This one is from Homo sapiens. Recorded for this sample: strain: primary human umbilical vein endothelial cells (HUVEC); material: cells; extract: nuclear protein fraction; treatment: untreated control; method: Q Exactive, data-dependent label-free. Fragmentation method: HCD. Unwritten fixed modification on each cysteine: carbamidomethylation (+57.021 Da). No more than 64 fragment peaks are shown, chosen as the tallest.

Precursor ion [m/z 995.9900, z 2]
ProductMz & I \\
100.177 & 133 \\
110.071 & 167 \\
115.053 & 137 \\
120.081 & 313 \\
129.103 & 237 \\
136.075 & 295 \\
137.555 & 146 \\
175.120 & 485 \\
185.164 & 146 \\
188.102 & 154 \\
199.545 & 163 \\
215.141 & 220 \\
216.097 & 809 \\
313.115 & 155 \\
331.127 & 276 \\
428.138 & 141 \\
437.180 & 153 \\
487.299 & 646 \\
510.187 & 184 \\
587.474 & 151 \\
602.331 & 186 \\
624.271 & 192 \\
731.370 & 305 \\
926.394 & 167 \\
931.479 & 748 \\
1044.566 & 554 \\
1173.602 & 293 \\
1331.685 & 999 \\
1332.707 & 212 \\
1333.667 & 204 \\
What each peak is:
* 175.120 = y1
* 188.102 = a2
* 215.141 = int(TL)
* 216.097 = b2
* 313.115 = b3-H2O
* 331.127 = b3
* 428.138 = b4-NH3
* 487.299 = y4
* 602.331 = y5
* 731.370 = y6
* 931.479 = y8
* 1044.566 = y9
* 1173.602 = y10
* 1331.685 = y12
Best hit: NTDNTLGTEITVEDQLAR as its M+1 isotope, probability 90%
Monoisotopic mass: 1988.9651 Da
Intensity explained: 67%
From protein: Non-selective voltage-gated ion channel VDAC1 (VDAC1, P21796)
Neutral mass: 1989.965 Da (M+1 peak)